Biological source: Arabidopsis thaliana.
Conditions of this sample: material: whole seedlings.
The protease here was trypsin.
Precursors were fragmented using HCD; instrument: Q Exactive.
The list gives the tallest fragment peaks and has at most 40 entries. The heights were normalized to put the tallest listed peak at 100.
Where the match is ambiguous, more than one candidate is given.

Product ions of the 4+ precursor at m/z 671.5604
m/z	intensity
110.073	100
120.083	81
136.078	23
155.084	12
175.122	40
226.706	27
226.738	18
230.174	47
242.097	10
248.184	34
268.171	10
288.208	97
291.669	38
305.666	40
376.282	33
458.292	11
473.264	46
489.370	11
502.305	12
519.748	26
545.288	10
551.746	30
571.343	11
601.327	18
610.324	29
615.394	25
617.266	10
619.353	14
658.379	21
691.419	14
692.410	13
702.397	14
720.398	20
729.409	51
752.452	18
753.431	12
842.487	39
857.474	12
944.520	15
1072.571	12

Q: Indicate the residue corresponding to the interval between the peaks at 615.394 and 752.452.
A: Gap of 137.058 observed, consistent with residue mass 137.059 for histidine (H).

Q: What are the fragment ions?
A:
immonium H	110.073
immonium F	120.083
y1	175.122
tag ion	230.174
y2	288.208
b3(2+)	305.666
b2	473.264
y4	502.305
b7(2+)	551.746
b3	610.324
y5	615.394
b8(2+)	617.266
y6	752.452

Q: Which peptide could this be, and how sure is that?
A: (tmt)-NEHM(ox)TEDMFC(cam)DEFHLVDLR, probability 90%; or (tmt)-NEHMTEDM(ox)FC(cam)DEFHLVDLR, probability 10%

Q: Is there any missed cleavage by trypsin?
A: The peptide contains none.

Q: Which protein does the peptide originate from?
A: GDP-mannose 3,5-epimerase (At5g28840, Q93VR3), residues 62 to 80.

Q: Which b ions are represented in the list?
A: b2, b3, b7 and b8.